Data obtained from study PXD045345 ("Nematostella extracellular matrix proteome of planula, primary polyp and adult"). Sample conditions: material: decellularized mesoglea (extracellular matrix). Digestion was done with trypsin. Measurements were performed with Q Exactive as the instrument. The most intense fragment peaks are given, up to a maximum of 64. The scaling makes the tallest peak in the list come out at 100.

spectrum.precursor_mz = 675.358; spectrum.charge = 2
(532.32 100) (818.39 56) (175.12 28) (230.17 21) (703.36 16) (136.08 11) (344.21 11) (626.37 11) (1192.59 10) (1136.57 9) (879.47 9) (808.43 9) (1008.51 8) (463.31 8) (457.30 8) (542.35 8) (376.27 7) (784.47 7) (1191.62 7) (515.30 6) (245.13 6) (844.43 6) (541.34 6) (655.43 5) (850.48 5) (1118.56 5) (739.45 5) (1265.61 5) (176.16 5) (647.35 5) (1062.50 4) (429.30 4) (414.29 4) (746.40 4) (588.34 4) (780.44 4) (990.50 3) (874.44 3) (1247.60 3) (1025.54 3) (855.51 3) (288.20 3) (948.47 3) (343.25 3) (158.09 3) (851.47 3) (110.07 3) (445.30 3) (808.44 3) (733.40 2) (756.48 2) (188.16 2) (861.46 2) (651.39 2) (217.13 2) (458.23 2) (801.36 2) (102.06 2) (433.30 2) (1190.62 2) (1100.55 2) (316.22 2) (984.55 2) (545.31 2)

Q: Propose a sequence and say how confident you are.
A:
1. [+229.1629]-NIMDDPFIR [high, 99%]

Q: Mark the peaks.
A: 175.12 (y1), 288.20 (y2), 532.32 (y4), 647.35 (y5), 344.21 (b1), 457.30 (b2), 588.34 (b3), 703.36 (b4), 818.39 (b5), 1062.50 (b7), 158.09 (y1-NH3), 515.30 (y4-NH3), 801.36 (b5-NH3), 316.22 (a1), 429.30 (a2), 217.13 (internal PF-CO), 245.13 (internal PF), 230.17 (whole tag)